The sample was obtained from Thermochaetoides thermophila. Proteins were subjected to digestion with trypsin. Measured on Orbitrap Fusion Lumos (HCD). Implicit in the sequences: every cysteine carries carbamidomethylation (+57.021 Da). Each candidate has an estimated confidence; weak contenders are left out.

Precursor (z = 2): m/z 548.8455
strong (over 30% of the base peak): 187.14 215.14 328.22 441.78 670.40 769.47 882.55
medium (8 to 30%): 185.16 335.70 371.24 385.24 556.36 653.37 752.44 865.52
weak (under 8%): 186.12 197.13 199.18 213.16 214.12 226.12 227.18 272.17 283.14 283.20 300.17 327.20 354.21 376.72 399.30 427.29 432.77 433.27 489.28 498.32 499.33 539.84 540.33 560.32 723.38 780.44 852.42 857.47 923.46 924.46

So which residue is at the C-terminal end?
R, arginine.

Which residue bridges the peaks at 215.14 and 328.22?
The gap is 113.08, which matches leucine or isoleucine (L/I), residue mass 113.08.

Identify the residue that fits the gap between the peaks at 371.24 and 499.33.
Difference 128.09, in line with lysine (K) (residue mass 128.09).

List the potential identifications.
TIIVNGKPVR
Confidence: 99%

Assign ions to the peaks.
m/z 185.16: internal IV-CO
m/z 186.12: internal GK
m/z 187.14: a2
m/z 197.13: b2-H2O
m/z 199.18: internal II-CO
m/z 213.16: internal IV
m/z 214.12: internal VN
m/z 215.14: b2
m/z 227.18: internal II
m/z 300.17: internal NGK
m/z 327.20: internal IVN
m/z 328.22: b3
m/z 335.70: y6^2
m/z 354.21: y3-NH3
m/z 371.24: y3
m/z 376.72: y7-NH3^2
m/z 385.24: y7^2
m/z 399.30: a4
m/z 427.29: b4
m/z 433.27: y8-NH3^2
m/z 441.78: y8^2
m/z 498.32: y9^2
m/z 499.33: y4
m/z 539.84: precursor-H2O^2
m/z 540.33: precursor-NH3^2
m/z 556.36: y5
m/z 653.37: y6-NH3
m/z 670.40: y6
m/z 752.44: y7-NH3
m/z 769.47: y7
m/z 865.52: y8-NH3
m/z 882.55: y8

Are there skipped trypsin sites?
None.

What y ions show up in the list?
y3, y4, y5, y6, y7, y8 and y9.